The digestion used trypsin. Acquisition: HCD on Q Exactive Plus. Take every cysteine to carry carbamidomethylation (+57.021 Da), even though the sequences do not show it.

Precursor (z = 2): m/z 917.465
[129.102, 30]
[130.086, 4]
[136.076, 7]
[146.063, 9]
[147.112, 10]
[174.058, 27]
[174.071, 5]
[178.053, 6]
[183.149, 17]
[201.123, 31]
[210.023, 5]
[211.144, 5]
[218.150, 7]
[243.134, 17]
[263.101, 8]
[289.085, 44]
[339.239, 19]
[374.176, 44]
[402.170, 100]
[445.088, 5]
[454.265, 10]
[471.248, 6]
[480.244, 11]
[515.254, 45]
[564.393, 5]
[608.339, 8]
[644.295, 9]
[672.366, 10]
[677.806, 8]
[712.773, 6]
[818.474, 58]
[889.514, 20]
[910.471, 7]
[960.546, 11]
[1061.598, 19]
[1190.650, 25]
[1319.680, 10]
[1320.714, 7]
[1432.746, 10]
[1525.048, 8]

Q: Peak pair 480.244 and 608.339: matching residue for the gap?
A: It works out to 128.095, which fits lysine (K) (residue mass 128.095).

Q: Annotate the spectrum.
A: 402.170: b3; 818.474: y7; 515.254: b4; 289.085: b2; 374.176: a3; 201.123: y2-NH3; 129.102: y1-H2O; 174.058: b1; 1190.650: y11; 889.514: y8; 339.239: int(PLK); 1061.598: y10; 183.149: int(PL-CO); 243.134: int(LE); 480.244: y4; 960.546: y9; 672.366: int(PLKDFA); 454.265: int(PLKD); 1319.680: y12; 1432.746: y13; 147.112: y1; 644.295: b5; 146.063: a1; 608.339: y5; 263.101: int(DF); 218.150: y2; 211.144: int(PL); 130.086: y1-NH3

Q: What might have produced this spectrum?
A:
* (+42.01)-MDILEETAAPLKDFAK (near certain)

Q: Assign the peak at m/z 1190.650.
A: m/z 1190.650, ion y11, the last 11 residues (ETAAPLKDFAK), charge 1+.

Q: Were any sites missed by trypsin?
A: Cleavage did not occur after K12; the total is 1.

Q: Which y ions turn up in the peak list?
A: y1, y2, y4, y5, y7, y8, y9, y10, y11, y12 and y13.

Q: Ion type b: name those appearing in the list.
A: b1, b2, b3, b4 and b5.